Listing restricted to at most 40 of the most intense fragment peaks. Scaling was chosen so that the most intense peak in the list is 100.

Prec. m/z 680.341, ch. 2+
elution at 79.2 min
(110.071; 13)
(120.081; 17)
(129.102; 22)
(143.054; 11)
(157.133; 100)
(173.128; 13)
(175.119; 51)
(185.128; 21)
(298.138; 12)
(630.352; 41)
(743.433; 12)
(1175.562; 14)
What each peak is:
175.119 y1 +R
630.352 y6
743.433 y7 +L
1175.562 y11
185.128 b2 +AL
157.133 a2
Candidate sequences:
1. ALSDDDLGALVDR 90%
Bond coverage: 4 of 12; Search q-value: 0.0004; Stretches of unproven order: A1-L2, S3-D6, G8-D12

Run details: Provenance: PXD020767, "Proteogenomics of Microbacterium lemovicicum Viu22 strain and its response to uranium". The sample was obtained from Microbacterium sp. LEw-1055. Shotgun proteomics of the bacterium Microbacterium lemovicicum Viu22 exposed to 10 µM uranyl nitrate versus an untreated control, sampled at 30 min, 4 h and 24 h. Proteins were identified against a database derived from the strain's complete genome. Conditions of this sample: strain: Viu22. The enzyme used for digestion was trypsin. Tandem mass spectra were obtained on Q Exactive HF.